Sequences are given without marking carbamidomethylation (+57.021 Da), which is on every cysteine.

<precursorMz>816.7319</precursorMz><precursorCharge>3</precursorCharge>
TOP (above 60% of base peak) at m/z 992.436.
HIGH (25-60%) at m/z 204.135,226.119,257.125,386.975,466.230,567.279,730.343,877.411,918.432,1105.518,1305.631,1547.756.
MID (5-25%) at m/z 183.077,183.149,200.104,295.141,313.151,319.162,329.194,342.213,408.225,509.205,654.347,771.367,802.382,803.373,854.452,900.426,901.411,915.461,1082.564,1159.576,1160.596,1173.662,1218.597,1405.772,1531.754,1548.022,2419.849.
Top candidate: AQGITGENFPQSLIDFYTFDGK
Confidence in the match: 0.99
Modified residues: none; Molecular formula: C112H162N26O36; Precursor error: +3.8 ppm; Backbone bonds with an ion: 14 of 21; From protein: ABC transporter, solute-binding protein (FUT82_11165, A0A0B7GQD9); Location: 138-159; Observed mass: 2447.174 Da; Order taken from the database: A1-Q2, I4-N8, P10-Q11, G21-K22
Assignments: 992.44 is y8 | 1105.52 is y9 | 877.41 is y7 | 918.43 is b9 | 567.28 is y5 | 1305.63 is y11 | 226.12 is internal-PQ | 257.13 is b3 | 466.23 is y4 | 730.34 is y6 | 204.14 is y2 | 295.14 is internal-PQS-H2O | 319.16 is y3 | 200.10 is b2 | 654.35 is internal-PQSLID | 901.41 is b9-NH3 | 313.15 is internal-PQS | 1218.60 is y10 | 771.37 is b8 | 900.43 is b9-H2O | 183.08 is b2-NH3

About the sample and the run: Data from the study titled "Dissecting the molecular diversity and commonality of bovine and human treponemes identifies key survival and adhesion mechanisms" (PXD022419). Comparative genomics of bovine digital dermatitis treponemes, human treponemes and a bovine gastrointestinal treponeme, supported by shotgun proteomics of the sequenced strains grown in routine culture. Proteomes were used to confirm expression of genes unique to bovine strains, such as the phosphate utilisation cluster and the mannuronic acid sugar pathway. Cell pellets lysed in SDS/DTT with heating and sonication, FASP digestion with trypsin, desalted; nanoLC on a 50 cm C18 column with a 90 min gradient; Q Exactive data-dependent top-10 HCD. Conditions of this sample: organism: Treponema phagedenis; material: cell pellet. Proteolysis: trypsin. Acquired on Q Exactive.